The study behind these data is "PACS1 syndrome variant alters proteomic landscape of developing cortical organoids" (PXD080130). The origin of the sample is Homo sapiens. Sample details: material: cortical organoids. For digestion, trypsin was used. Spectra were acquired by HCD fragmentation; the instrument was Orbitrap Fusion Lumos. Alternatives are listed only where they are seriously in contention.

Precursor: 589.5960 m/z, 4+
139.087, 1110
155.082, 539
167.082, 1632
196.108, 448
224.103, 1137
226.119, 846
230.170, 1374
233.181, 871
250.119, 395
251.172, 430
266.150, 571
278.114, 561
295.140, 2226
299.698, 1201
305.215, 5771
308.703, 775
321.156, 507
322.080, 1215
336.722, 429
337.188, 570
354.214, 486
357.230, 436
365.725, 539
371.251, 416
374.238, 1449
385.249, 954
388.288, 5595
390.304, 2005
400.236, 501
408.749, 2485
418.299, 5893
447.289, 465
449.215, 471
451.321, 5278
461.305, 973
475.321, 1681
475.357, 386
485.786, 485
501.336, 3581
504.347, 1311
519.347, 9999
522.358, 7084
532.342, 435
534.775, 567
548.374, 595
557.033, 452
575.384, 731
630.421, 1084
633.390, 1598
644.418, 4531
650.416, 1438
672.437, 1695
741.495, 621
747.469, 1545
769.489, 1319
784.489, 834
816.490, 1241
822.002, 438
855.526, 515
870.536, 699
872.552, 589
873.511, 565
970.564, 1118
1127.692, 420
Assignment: [TMTpro]-ITPPAAK[TMTpro]PGS[Phospho]PQAK[TMTpro] (prob. 99%)
Calculated monoisotopic mass: 2354.3545 Da | Backbone bonds with an ion: 9 of 13 | From protein: Nuclear pore complex protein Nup214 (NUP214, P35658) | Measured neutral mass: 2354.355 Da | Residues whose order the peaks leave open: P3-A5, P8-S10
Labelled peaks: y1 (451.321), y2 (522.358), y3 (650.416), y4 (747.469), y4++ (374.238), y7++ (534.775), b1 (418.299), b2 (519.347), b5 (784.489), b6 (855.526), b7++ (644.418), y2-H2O (504.347), y3-NH3 (633.390), y4-NH3++ (365.725), y5-H3PO4 (816.490), y5-H3PO4++ (408.749), y6-H3PO4 (873.511), y7-H3PO4 (970.564), y7-H3PO4++ (485.786), b2-H2O (501.336), a1 (390.304), int(PG) (155.082), int(PQ) (226.119), int(PPA) (266.150), int(PGS[Phospho]) (322.080), int(PPAA) (337.188), int(AAK[TMTpro]) (575.384), int(PAAK[TMTpro]) (672.437), int(PPAAK[TMTpro]) (769.489), intact tag (305.215)